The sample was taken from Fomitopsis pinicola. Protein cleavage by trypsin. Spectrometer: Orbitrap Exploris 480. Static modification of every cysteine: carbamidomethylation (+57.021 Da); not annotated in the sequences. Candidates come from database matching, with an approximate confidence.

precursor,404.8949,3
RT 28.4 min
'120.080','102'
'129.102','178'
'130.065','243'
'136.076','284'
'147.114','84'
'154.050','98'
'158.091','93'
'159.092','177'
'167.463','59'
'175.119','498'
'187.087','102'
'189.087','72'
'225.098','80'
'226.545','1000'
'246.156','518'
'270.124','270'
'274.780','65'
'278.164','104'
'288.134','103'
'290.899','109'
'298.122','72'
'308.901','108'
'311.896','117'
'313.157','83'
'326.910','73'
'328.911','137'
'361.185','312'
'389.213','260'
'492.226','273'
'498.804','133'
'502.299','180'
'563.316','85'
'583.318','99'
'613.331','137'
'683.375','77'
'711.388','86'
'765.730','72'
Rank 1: SERPLQLVDR - 0.99
Modified residues: none
Elemental formula: C51H89N17O17
Calculated monoisotopic mass: 1211.6622 Da
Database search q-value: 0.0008
Order not shown by the fragments: R3-L5, V8-D9
Peaks accounted for:
158.091 y1-NH3
175.119 y1
189.087 a2
389.213 y3
498.804 y8^2
502.299 y4
563.316 y9^2
583.318 b5
613.331 y5-NH3
711.388 b6